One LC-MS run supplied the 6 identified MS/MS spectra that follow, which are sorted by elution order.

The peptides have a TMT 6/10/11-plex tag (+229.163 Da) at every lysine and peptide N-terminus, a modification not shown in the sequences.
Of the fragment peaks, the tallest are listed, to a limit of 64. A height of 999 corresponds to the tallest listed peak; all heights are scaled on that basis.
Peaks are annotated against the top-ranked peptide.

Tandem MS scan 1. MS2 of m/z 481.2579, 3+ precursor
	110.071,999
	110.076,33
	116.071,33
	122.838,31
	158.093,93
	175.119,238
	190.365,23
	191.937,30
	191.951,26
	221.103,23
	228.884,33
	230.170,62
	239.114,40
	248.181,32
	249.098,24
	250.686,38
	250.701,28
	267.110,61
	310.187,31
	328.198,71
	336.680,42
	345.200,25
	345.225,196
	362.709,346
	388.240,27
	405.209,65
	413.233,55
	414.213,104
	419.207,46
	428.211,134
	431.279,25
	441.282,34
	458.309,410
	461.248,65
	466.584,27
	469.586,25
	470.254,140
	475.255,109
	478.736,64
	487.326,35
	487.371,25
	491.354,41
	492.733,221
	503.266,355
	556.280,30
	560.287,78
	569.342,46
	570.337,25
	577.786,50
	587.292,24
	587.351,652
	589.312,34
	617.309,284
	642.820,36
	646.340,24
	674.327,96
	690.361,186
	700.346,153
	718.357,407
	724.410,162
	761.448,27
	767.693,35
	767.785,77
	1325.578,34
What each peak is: imm H = 110.071; y1-NH3 = 158.093; y1 = 175.119; int TH-H2O = 221.103; whole tag = 230.170; int TH = 239.114; int HE-H2O = 249.098; int HE = 267.110; y3-NH3 = 328.198; y3 = 345.225; y6^2+ = 362.709; b2 = 388.240; y7^2+ = 413.233; b7-H2O^2+ = 419.207; b7^2+ = 428.211; y4-NH3 = 441.282; y4 = 458.309; y9-H2O^2+ = 461.248; y9^2+ = 470.254; parent-H2O^3+ = 475.255; b8^2+ = 492.733; b3 = 503.266; y11^2+ = 556.280; b4 = 560.287; y5-H2O = 569.342; b10^2+ = 577.786; y5 = 587.351; a5 = 589.312; b5 = 617.309; a6 = 690.361; b6-H2O = 700.346; b6 = 718.357; y6 = 724.410
Possible identities:
- TGDGGTHEIGLR: 99%
Monoisotopic mass: 1440.7524 Da; Share of listed intensity explained: 83%; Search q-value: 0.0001; Species: Lacticaseibacillus rhamnosus; Measured neutral mass: 1440.752 Da

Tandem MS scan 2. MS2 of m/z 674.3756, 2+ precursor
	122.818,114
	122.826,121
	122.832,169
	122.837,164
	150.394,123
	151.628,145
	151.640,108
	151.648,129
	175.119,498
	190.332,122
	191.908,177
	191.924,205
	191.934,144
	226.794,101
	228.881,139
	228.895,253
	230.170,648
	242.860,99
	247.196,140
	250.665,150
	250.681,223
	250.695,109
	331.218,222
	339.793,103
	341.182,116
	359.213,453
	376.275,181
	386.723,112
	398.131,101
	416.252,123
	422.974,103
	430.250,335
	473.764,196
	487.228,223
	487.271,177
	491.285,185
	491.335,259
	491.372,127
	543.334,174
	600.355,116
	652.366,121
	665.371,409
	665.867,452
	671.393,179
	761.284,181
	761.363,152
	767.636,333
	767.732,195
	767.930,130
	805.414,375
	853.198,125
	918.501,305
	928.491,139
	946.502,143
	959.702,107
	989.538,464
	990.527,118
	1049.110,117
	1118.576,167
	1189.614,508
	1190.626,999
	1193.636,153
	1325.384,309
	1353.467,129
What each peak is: y1 = 175.119; whole tag = 230.170; a1 = 331.218; b1 = 359.213; b2 = 430.250; b3 = 543.334; b4 = 600.355; parent-H2O^2+ = 665.371; parent-NH3^2+ = 665.867; b5 = 671.393; y8 = 805.414; y9 = 918.501; b8-H2O = 928.491; b8 = 946.502; y10 = 989.538
Possible identities:
- EAIGATSSLNR: 99%
Monoisotopic mass: 1346.7357 Da; Share of listed intensity explained: 36%; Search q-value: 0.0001; Measured neutral mass: 1346.737 Da

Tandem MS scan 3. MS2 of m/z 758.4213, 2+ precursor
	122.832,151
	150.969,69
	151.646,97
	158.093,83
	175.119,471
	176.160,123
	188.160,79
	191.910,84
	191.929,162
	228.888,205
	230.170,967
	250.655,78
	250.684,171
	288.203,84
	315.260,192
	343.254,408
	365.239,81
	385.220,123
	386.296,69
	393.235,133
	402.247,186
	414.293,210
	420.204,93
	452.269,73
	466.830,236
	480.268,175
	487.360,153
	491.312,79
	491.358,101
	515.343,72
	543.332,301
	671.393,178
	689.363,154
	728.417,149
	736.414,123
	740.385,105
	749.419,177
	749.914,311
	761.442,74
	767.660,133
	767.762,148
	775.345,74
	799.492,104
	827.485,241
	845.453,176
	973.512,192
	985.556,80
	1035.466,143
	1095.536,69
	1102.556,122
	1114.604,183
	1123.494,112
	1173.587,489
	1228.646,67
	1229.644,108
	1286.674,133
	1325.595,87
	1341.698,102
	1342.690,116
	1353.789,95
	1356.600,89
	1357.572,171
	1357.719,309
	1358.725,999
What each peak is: y1-NH3 = 158.093; y1 = 175.119; whole tag = 230.170; y2 = 288.203; a1 = 315.260; b1 = 343.254; y3-NH3 = 385.220; a2 = 386.296; y3 = 402.247; b2 = 414.293; a3 = 515.343; b3 = 543.332; b4 = 671.393; y6 = 689.363; b5 = 728.417; parent-H2O^2+ = 749.419; parent-NH3^2+ = 749.914; a6 = 799.492; b6 = 827.485; y8 = 845.453; y9 = 973.512; b8 = 985.556; y10 = 1102.556; b9 = 1114.604; y11 = 1173.587; b10 = 1228.646
Possible identities:
- LAEQGVTGENLR: 99%
Monoisotopic mass: 1514.8256 Da; Share of listed intensity explained: 51%; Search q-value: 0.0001; Species: Lacticaseibacillus rhamnosus; Measured neutral mass: 1514.828 Da

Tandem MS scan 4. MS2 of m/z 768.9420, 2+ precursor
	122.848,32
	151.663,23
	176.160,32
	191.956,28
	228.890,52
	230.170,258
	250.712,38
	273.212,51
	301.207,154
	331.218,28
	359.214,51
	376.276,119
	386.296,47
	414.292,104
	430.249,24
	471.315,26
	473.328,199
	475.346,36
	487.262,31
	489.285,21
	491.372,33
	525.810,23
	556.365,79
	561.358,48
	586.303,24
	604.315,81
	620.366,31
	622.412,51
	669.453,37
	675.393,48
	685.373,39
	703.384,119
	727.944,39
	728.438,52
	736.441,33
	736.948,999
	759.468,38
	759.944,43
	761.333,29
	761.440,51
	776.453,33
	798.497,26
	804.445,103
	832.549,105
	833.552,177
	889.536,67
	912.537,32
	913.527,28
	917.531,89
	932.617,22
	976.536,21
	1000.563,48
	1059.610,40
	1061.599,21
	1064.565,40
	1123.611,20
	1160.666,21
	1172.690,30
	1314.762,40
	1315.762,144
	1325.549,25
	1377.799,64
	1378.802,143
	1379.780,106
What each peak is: whole tag = 230.170; a1 = 273.212; b1 = 301.207; y1 = 376.276; a2 = 386.296; b2 = 414.292; y2 = 473.328; y3-CH4SO = 556.365; b3 = 561.358; y3 = 620.366; y4-CH4SO = 669.453; parent-CH4SO^2+ = 736.948; parent-H2O^2+ = 759.944; a5 = 776.453; y5-CH4SO = 798.497; b5 = 804.445; a6 = 889.536; y6-CH4SO = 912.537; b6 = 917.531; y6 = 976.536; b7-CH4SO = 1000.563; y7-CH4SO = 1059.610; b7 = 1064.565; y7 = 1123.611; y8-CH4SO = 1172.690
Possible identities:
- AIFNEIM(+15.99)PK: 90%
Monoisotopic mass: 1535.8787 Da; Share of listed intensity explained: 58%; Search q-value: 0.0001; Species: Lacticaseibacillus rhamnosus; Measured neutral mass: 1535.869 Da
Probably co-isolated: EASSVPIFVK/2 at m/z 767.97, with b2 = 430.249; y2 = 475.346; b4 = 604.315; y3 = 622.412; b5 = 703.384; y5 = 832.549

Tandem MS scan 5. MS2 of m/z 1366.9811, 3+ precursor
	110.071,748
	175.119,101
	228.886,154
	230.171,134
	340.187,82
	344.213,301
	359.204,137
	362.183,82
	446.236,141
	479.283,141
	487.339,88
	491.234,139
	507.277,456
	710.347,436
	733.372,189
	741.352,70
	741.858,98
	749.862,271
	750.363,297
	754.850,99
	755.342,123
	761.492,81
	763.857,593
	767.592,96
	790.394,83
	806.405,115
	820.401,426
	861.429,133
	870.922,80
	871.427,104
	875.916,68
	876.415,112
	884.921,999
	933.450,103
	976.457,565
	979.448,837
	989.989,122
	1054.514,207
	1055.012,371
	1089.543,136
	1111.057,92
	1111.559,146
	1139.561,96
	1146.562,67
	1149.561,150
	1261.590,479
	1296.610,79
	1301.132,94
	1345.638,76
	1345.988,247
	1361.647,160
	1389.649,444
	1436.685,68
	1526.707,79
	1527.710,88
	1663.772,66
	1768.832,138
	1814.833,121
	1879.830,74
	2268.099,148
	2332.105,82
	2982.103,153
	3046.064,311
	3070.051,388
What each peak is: imm H = 110.071; y1 = 175.119; whole tag = 230.171; int LEP = 340.187; b1 = 344.213; y3 = 359.204; y4 = 446.236; a2 = 479.283; b2 = 507.277; y6 = 710.347; b4 = 733.372; b12-H2O^2+ = 754.850; b12-NH3^2+ = 755.342; b12^2+ = 763.857; b5 = 790.394; b13^2+ = 820.401; b6 = 861.429; b14-H2O^2+ = 875.916; b14-NH3^2+ = 876.415; b14^2+ = 884.921; b15^2+ = 933.450; b7 = 976.457; y9 = 979.448; b16^2+ = 989.989; b17^2+ = 1054.514; b17^2+ iso1 = 1055.012; b8 = 1089.543; b18^2+ = 1111.057; b18^2+ iso1 = 1111.559; b19^2+ = 1139.561; b9 = 1146.562; y11 = 1149.561; b10 = 1261.590; parent-CH4SO^3+ = 1345.638; a11 = 1361.647; b11 = 1389.649; y14-CH4SO = 1436.685; b12 = 1526.707; b12 iso1 = 1527.710; b14 = 1768.832; y18-CH4SO = 1814.833
Possible identities:
- NYPEGADLGDQHLEPIELGTGYGM(+15.99)FGLPGDYTSPSR: 99%
Monoisotopic mass: 4097.9156 Da; Share of listed intensity explained: 75%; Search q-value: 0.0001; Measured neutral mass: 4097.921 Da

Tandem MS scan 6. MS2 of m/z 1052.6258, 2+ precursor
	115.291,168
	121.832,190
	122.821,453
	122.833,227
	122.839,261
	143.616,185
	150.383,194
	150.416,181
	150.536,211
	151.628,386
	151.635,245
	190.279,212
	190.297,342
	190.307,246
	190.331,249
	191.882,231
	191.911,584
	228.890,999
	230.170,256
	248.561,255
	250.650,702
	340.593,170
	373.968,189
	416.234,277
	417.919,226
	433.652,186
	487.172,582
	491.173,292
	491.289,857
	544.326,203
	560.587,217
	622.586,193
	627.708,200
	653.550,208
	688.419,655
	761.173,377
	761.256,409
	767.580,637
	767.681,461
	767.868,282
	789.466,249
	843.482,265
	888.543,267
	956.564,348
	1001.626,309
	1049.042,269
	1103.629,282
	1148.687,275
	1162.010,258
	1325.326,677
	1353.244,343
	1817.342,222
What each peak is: whole tag = 230.170; b2 = 416.234; y5 = 688.419; y6 = 789.466; b6 = 843.482; y7 = 888.543; b7 = 956.564; y8 = 1001.626; b8 = 1103.629; y9 = 1148.687
Possible identities:
- ADLNSLLFLVTPGSAK: 90%
Monoisotopic mass: 2103.2345 Da; Share of listed intensity explained: 19%; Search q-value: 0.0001; Measured neutral mass: 2103.237 Da

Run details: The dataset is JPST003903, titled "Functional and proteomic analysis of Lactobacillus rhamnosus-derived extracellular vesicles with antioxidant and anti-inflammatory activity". Sample species: Lacticaseibacillus rhamnosus. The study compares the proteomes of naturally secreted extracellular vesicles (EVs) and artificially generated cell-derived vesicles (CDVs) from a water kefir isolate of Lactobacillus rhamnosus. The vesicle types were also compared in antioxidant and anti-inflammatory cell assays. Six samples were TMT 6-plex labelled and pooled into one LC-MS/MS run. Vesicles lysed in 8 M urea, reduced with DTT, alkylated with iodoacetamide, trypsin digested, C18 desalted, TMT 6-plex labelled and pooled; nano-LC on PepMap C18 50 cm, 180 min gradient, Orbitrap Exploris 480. The sample: strain: BS-Pro-8 (KCTC 15876BP); material: bacterial vesicles (extracellular vesicles and cell-derived vesicles, pooled); method: TMT 6-plex, nano-LC C18, Orbitrap Exploris 480; tmt channels: extracellular vesicles and cell-derived vesicles. The sample was digested using trypsin. Peptide fragmentation: HCD.